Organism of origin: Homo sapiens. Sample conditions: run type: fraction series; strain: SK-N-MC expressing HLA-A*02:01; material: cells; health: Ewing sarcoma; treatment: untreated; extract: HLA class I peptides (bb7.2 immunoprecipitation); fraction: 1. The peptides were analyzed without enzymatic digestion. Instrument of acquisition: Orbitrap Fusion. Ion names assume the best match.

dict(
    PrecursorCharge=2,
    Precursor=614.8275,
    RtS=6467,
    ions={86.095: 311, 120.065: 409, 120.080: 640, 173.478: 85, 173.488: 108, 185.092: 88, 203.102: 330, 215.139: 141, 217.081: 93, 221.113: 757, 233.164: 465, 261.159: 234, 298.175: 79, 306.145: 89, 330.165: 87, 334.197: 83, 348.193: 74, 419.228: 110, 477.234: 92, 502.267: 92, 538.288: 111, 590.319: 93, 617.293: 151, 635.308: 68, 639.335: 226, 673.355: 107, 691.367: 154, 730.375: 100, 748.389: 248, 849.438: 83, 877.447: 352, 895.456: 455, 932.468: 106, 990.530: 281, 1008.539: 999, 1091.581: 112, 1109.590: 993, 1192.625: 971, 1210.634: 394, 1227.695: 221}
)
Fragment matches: 1008.539 [b9]; 1109.590 [b10]; 221.113 [y2]; 120.080 [imm. F]; 233.164 [a2]; 895.456 [b8]; 120.065 [y1]; 877.447 [b8-H2O]; 203.102 [y2-H2O]; 86.095 [imm. L/I]; 990.530 [b9-H2O]; 748.389 [b7]; 261.159 [b2]; 639.335 [y6]; 691.367 [b6]; 215.139 [int(LT)]; 1091.581 [b10-H2O]; 538.288 [y5]; 419.228 [int(LTGF)]; 673.355 [b6-H2O]; 730.375 [b7-H2O]; 590.319 [b5]; 217.081 [int(SE)]; 477.234 [b4]; 306.145 [int(TGF)]; 330.165 [int(LSE)]; 334.197 [y3]; 348.193 [b3]
Putative peptide: FLSELTGFITT [99%]
Modifications: none; Chemical formula: C58H89N11O18; Calculated monoisotopic mass: 1227.6387 Da; Share of listed intensity explained: 77%; Bonds covered: 9 of 10; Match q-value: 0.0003; Protein match: Endoplasmic reticulum-Golgi intermediate compartment protein 1 (ERGIC1, Q969X5); Location: 40-50; Neutral mass: 1227.640 Da; Residues whose order the peaks leave open: F1-L2